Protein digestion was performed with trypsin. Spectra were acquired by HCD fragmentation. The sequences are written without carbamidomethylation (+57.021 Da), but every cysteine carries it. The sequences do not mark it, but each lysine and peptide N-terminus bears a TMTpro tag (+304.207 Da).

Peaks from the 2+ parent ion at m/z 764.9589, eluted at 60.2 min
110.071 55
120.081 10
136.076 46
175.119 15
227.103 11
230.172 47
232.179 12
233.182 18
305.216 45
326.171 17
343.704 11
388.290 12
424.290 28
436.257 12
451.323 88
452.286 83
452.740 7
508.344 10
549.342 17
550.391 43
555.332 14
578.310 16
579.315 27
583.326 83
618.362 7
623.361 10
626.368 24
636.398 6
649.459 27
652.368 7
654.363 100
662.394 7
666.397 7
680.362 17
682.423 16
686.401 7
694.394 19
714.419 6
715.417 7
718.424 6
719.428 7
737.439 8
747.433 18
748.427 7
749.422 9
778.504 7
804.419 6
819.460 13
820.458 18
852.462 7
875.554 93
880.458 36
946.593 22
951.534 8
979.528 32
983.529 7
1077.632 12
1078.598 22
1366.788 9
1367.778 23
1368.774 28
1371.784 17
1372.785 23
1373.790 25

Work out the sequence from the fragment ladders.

The precursor appears at m/z 764.9589 with charge 2+; its neutral mass is 1527.903 Da.

Series: y; read from: C-terminus; start: water plus a proton (19.018):
y1 451.323: +432.305 = K(+304.21)
y2 550.391: +99.068 = V
y3 649.459: +99.068 = V
y4 778.504: +129.045 = E
y5 875.554: +97.050 = P
y6 946.593: +71.039 = A
y7 1077.632: +131.039 = M
Subtract the last y ion from the whole peptide (MH+): 451.28 = F with the terminal +304.21

With a proton (1.007) as the starting point, the b ladder from the N-terminus reads:
b1 452.286: +451.279 = F with the terminal +304.21
b2 583.326: +131.040 = M
b3 654.363: +71.037 = A
b5 880.458: +226.095 = a gap that could be E + P
b6 979.528: +99.070 = V
b7 1078.598: +99.070 = V
From the last b ion to the whole peptide (MH+, less water): 432.30 = K(+304.21)

matched_peptide = FMAPEVVK; calculated_mass = 1527.898 Da.

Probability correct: 0.99
Fragment ions: 451.323 is y1 +K; 550.391 is y2 +V; 649.459 is y3 +V; 778.504 is y4 +E; 875.554 is y5 +P; 946.593 is y6 +A; 1077.632 is y7 +M; 452.286 is b1 +F; 583.326 is b2 +M; 654.363 is b3 +A; 880.458 is b5 +PE; 979.528 is b6 +V; 1078.598 is b7 +V; 424.290 is a1; 555.332 is a2; 626.368 is a3; 852.462 is a5; 951.534 is a6; 227.103 is internal PE; 326.171 is internal PEV; 120.081 is immonium F; 305.216 is intact tag